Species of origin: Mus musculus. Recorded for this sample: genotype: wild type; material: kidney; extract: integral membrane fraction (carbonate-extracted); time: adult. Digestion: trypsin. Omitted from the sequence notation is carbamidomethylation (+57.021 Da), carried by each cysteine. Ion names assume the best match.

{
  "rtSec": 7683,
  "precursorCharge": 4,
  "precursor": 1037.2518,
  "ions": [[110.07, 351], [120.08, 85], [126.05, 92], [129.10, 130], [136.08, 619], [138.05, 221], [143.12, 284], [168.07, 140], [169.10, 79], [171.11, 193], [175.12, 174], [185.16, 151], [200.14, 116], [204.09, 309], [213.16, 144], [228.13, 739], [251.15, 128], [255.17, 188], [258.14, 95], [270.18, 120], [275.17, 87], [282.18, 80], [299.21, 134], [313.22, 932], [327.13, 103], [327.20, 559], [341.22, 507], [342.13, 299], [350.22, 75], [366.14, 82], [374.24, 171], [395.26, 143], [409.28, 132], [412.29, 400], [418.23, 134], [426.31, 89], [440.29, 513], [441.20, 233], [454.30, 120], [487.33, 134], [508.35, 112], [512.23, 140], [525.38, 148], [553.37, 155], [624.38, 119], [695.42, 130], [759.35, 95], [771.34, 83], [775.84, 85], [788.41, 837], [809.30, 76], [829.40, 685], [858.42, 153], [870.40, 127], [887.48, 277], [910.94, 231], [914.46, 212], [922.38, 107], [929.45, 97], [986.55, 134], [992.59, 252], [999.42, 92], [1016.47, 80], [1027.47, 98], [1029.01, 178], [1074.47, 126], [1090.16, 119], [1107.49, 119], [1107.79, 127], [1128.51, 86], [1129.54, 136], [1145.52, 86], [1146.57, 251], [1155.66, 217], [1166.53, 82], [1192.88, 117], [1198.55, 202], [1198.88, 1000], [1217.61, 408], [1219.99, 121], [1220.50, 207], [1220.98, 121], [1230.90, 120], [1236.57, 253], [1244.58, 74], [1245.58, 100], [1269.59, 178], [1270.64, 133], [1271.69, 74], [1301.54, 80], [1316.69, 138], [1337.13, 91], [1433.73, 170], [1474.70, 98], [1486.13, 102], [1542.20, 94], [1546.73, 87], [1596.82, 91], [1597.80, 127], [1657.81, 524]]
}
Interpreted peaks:
y2 275.17
y3 374.24
y4 487.33
y5 624.38
y6 695.42
y9 992.59
y10 1155.66
y12 1433.73
y13 1596.82
y15++ 910.94
y30+++ 1198.55
b2 171.11
b3 228.13
b4 341.22
b5 440.29
b6 553.37
y1-H2O 129.10
y2-NH3 258.14
y14-H2O++ 858.42
a2 143.12
a3 200.14
a4 313.22
a5 412.29
a6 525.38
int GIV 270.18
int PND 327.13
int GGIV 327.20
int HLV 350.22
immonium H 110.07
immonium Y 136.08
Leading candidate: LGGIVLPNDGQCHLENNVYTMSHYYDYPSIAHLVQK
Confidence: 90%
Lower-ranked matches: none close
PTMs: only the fixed ones
Formula: C185H277N49O56S2
Error: +0.1 ppm
Matched intensity: 40%
Bond coverage: 15 of 35
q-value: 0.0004
From protein: Integrin beta-1 (Itgb1, P09055)
Residues: 290-325
Species: Mus musculus
Residues whose order the peaks leave open: L1-G2, P7-M21, S22-H23, Y25-D26, P28-I30, Q35-K36